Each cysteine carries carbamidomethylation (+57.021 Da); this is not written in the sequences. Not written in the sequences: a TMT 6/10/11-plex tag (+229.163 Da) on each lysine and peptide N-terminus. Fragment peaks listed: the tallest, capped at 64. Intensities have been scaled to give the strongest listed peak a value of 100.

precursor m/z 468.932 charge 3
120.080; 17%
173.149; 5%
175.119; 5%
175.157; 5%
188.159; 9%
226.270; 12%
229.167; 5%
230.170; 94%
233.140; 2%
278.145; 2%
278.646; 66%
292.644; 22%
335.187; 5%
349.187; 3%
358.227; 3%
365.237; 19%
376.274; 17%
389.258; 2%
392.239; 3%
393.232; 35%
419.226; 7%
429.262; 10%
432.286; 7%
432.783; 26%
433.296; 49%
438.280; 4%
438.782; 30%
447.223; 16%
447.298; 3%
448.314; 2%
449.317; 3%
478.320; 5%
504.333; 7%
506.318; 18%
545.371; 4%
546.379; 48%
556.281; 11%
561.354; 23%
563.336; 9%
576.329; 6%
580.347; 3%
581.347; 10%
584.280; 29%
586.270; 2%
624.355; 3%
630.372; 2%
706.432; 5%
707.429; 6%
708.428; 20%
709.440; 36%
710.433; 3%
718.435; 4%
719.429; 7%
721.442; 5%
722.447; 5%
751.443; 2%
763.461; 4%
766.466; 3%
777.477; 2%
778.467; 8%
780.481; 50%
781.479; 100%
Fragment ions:
ion	m/z
y1	376.274
y2	433.296
y3	504.333
y4	561.354
y5	708.428
b2	447.223
b3	584.280
b3²⁺	292.644
b4²⁺	349.187
a2	419.226
a3	556.281
imm(F)	120.080
tag ion	230.170
Best hit: GCHLFGAGK - 0.99
Mods: only the fixed ones | Formula: C57[13C]8H103N15[15N]2O15S | Theoretical neutral mass: 1403.7749 Da | Share of listed intensity explained: 34% | Protein: Citron Rho-interacting kinase (CIT, O14578) | Position in protein: 1687-1695 | Measured neutral mass: 1403.774 Da | Stretches of unproven order: G1-C2

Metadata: The specimen is from Homo sapiens. Recorded for this sample: strain: SaOS-2; material: osteosarcoma cells; tmt mix: MST4 overexpression and empty vector control, three replicates each. Peptides were generated by digestion with trypsin. Instrument = Orbitrap Fusion; fragmentation = HCD.